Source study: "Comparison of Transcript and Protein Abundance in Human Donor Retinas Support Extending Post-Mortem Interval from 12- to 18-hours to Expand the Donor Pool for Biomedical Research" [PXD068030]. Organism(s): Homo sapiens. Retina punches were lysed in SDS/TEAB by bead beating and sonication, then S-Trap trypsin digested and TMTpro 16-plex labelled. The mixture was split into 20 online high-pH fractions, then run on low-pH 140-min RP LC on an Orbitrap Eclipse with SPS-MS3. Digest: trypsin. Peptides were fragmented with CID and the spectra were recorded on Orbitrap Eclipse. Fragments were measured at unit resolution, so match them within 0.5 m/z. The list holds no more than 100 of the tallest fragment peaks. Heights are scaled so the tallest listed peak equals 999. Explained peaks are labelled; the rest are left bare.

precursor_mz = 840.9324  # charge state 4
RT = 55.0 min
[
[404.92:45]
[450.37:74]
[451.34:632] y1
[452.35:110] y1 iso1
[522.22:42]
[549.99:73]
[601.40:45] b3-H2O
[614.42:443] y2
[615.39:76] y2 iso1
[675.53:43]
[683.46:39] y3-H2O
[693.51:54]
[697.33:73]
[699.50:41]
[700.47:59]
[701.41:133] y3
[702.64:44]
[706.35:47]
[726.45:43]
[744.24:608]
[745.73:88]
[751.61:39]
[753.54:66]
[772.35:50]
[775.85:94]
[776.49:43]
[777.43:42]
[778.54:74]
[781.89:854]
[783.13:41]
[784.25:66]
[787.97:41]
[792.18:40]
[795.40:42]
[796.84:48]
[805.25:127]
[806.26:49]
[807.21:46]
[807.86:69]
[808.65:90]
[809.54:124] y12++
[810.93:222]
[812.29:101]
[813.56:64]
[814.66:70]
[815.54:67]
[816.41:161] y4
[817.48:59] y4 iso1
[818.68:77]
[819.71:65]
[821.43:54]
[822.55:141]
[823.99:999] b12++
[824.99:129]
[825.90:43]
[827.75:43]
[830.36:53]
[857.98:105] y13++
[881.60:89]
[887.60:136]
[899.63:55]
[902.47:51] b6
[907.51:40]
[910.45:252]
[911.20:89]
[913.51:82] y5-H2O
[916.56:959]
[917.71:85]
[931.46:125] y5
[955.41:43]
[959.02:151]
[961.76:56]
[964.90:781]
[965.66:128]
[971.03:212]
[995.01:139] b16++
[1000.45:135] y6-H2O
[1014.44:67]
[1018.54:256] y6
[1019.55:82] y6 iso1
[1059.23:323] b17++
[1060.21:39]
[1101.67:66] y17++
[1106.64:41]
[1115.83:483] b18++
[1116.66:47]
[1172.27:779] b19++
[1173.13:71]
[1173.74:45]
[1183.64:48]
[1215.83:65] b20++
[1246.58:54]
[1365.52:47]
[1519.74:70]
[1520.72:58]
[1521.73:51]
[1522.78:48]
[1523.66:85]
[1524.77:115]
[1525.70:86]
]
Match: (+304.21)-VNTPVSQEEDSRPSSAQLISDDSYK(+304.21)
Chance of being right: 99%
Molecular formula: C130[13C]14H232N34[15N]4O53
Precursor error: +0.8 ppm
Matched intensity: 40%
Cleavages seen: 13 of 24
Protein's organism: Homo sapiens
Precursor neutral mass: 3359.700 Da
Residues the ladder does not order: V1-S6, Q7-E8, E9-R12, S14-A16